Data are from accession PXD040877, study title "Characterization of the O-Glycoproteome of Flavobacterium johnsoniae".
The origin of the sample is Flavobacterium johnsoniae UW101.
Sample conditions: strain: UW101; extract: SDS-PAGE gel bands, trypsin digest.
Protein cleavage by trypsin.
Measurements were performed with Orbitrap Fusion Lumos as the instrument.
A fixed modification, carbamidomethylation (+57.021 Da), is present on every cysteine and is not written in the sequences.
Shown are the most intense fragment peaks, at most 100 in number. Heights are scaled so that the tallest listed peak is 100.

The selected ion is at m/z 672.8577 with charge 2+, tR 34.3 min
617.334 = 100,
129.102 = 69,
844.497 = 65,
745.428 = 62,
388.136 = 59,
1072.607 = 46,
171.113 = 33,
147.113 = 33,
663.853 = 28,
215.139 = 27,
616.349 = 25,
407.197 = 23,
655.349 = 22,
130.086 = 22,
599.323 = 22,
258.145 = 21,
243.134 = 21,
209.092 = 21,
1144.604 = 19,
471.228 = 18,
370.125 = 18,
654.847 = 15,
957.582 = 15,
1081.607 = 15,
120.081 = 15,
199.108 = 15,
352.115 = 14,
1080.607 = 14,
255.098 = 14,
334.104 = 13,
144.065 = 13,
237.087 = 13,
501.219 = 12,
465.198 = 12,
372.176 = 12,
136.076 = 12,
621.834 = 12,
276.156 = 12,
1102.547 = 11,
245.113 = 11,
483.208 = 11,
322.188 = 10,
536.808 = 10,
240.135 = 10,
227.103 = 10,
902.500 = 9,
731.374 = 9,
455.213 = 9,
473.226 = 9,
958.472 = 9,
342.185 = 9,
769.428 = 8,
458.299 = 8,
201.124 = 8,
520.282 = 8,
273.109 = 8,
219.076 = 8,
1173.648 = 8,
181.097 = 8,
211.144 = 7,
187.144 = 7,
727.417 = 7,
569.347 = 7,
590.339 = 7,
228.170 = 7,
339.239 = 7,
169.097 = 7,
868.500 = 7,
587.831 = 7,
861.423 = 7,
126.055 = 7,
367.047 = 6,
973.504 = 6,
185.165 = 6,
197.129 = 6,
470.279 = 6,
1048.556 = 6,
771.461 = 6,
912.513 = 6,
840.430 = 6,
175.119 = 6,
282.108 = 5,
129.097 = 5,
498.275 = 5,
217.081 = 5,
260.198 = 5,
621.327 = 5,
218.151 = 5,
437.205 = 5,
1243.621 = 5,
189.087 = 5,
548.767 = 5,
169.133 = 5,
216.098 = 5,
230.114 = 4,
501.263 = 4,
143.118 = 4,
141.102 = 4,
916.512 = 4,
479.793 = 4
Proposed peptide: [Acetyl]-ETDIVKPLMEK
Certainty: fairly high, 90%
PTMs: acetylation on the N-terminus | Protein's organism: Flavobacterium johnsoniae | Observed mass: 1343.701 Da
Identified fragments: 129.102 is y1-H2O, 130.086 is y1-NH3, 144.065 is a1, 147.113 is y1, 189.087 is int TD-CO, 211.144 is int PL, 217.081 is int TD, 228.170 is int VK, 245.113 is a2, 255.098 is b2-H2O, 258.145 is y2-H2O, 273.109 is b2, 276.156 is y2, 339.239 is int KPL, 342.185 is int PLM, 370.125 is b3-H2O, 388.136 is b3, 407.197 is y3, 470.279 is int KPLM, 471.228 is int PLME, 473.226 is a4, 483.208 is b4-H2O, 501.219 is b4, 520.282 is y4, 536.808 is y9²⁺, 599.323 is y5-H2O, 617.334 is y5, 663.853 is precursor-H2O²⁺, 727.417 is y6-H2O, 745.428 is y6, 844.497 is y7, 957.582 is y8, 1072.607 is y9, 1173.648 is y10